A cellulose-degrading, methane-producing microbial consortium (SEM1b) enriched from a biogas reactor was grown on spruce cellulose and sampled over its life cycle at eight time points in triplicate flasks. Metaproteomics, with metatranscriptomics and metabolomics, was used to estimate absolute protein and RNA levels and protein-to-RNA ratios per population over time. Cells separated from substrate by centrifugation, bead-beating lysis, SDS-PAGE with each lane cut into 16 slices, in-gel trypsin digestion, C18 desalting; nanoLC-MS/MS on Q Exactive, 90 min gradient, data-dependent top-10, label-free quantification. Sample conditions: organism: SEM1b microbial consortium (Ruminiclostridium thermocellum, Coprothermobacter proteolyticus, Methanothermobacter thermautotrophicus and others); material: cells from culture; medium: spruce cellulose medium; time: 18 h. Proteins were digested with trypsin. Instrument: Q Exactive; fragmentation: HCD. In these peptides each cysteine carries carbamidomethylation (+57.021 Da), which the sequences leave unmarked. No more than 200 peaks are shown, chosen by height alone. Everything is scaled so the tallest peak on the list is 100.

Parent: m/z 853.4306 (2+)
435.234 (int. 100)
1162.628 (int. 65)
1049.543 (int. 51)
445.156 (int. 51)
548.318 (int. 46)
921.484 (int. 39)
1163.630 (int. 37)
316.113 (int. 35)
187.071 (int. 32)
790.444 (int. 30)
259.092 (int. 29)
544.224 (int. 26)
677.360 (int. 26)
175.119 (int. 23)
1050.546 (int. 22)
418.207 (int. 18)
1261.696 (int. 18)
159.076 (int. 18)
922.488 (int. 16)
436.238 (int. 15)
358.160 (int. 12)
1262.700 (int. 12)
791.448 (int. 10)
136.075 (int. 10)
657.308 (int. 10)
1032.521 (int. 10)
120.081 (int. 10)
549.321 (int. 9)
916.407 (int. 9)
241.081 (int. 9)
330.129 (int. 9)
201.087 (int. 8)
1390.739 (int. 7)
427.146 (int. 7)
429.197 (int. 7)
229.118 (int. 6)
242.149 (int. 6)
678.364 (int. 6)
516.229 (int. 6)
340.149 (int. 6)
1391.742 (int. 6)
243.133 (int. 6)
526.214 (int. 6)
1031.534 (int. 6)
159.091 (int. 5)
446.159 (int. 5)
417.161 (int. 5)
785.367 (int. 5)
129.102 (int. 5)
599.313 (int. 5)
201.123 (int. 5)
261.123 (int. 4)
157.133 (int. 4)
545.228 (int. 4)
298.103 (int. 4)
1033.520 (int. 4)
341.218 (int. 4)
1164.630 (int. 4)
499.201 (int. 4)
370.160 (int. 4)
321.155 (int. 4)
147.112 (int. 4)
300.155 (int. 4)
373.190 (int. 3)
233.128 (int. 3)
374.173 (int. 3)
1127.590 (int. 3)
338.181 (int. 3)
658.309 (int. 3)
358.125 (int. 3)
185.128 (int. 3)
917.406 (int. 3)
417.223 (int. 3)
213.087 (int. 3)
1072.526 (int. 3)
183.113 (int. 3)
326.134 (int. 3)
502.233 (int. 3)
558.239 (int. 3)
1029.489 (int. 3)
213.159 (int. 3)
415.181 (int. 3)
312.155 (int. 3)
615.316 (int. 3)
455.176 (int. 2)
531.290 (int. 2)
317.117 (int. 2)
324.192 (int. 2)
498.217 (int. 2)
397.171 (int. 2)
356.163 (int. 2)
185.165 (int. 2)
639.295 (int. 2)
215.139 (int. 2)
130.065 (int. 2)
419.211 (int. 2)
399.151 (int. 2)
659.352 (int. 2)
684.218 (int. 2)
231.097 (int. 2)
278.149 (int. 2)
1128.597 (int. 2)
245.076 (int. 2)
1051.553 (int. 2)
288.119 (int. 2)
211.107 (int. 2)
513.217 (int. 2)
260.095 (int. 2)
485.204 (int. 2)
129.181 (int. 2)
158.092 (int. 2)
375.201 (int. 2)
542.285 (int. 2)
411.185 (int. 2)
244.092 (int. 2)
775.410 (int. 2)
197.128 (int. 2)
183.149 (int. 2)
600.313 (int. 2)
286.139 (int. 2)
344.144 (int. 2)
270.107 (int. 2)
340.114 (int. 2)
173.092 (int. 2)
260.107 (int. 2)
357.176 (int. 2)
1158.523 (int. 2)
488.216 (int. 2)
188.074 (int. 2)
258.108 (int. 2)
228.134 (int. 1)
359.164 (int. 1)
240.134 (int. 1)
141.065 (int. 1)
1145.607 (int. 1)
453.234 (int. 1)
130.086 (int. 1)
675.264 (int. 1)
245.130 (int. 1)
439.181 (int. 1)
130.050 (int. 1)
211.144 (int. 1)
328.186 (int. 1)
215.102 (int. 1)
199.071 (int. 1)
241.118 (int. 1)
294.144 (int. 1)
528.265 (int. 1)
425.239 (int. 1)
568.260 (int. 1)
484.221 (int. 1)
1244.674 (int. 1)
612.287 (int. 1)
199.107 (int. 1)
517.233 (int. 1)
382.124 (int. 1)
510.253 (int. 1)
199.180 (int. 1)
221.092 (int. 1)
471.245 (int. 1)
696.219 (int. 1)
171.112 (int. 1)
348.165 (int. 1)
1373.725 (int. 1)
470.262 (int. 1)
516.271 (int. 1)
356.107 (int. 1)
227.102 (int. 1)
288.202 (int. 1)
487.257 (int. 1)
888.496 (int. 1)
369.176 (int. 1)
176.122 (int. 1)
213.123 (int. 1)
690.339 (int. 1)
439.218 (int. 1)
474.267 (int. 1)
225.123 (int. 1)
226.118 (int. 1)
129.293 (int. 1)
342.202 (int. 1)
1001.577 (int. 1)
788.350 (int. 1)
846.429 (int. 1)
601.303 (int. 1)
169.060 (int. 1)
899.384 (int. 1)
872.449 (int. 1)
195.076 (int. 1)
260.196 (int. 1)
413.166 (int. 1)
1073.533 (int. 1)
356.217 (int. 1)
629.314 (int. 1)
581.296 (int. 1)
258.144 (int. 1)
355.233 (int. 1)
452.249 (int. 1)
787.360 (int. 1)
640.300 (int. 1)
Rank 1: DAEEVLQMLEIPYR (99%)
PTMs: none
Monoisotopic mass: 1704.8393 Da
Cleavages seen: 12 of 13
Protein: Serine--tRNA ligase (serS, A3DI04)
Order taken from the database: D1-A2
Peak labels:
136.08,imm. Y
158.09,y1-NH3
159.08,a2
169.06,b2-H2O
173.09,internal AE-CO
175.12,y1
176.12,y1 isotope
183.15,internal IP-CO
185.17,internal VL-CO
187.07,b2
188.07,b2 isotope
201.09,internal AE
201.12,internal EV-CO
211.11,internal EV-H2O
211.14,internal IP
213.16,internal VL
215.14,internal LE-CO
225.12,internal LE-H2O
229.12,internal EV
231.10,internal EE-CO
233.13,internal PY-CO
241.08,internal EE-H2O
242.15,internal LQ
243.13,internal LE
245.13,internal ML
259.09,internal EE
260.10,internal EE isotope
260.11,internal QM
261.12,internal PY
288.12,a3
298.10,b3-H2O
316.11,b3
317.12,b3 isotope
321.16,y2-NH3
324.19,internal EVL-H2O
330.13,internal AEE
338.18,y2
340.15,internal EEV-H2O
341.22,internal VLQ
342.20,internal EVL
356.16,internal MLE-H2O
356.22,internal LEI
358.16,internal EEV
359.16,internal EEV isotope
373.19,internal LQM
374.17,internal MLE
417.16,a4
417.22,y3-H2O
418.21,y3-NH3
419.21,y3-NH3 isotope
427.15,b4-H2O
429.20,internal AEEV
435.23,y3
436.24,y3 isotope
445.16,b4
446.16,b4 isotope
470.26,internal EVLQ
471.25,internal EEVL
487.26,internal MLEI
502.23,internal QMLE
516.23,a5
516.27,y8-H2O 2+
517.23,a5 isotope
526.21,b5-H2O
531.29,y4-NH3
544.22,b5
545.23,b5 isotope
548.32,y4
549.32,y4 isotope
629.31,a6
639.30,b6-H2O
640.30,b6-H2O isotope
657.31,b6
658.31,b6 isotope
659.35,y5-H2O
677.36,y5
678.36,y5 isotope
785.37,b7
790.44,y6
791.45,y6 isotope
899.38,b8-NH3
916.41,b8
917.41,b8 isotope
921.48,y7
922.49,y7 isotope
1029.49,b9
1031.53,y8-H2O
1032.52,y8-NH3
1033.52,y8-NH3 isotope
1049.54,y8
1050.55,y8 isotope
1051.55,y8 2nd isotope
1145.61,y9-NH3
1158.52,b10
1162.63,y9
1163.63,y9 isotope
1164.63,y9 2nd isotope
1244.67,y10-NH3
1261.70,y10
1262.70,y10 isotope
1390.74,y11
1391.74,y11 isotope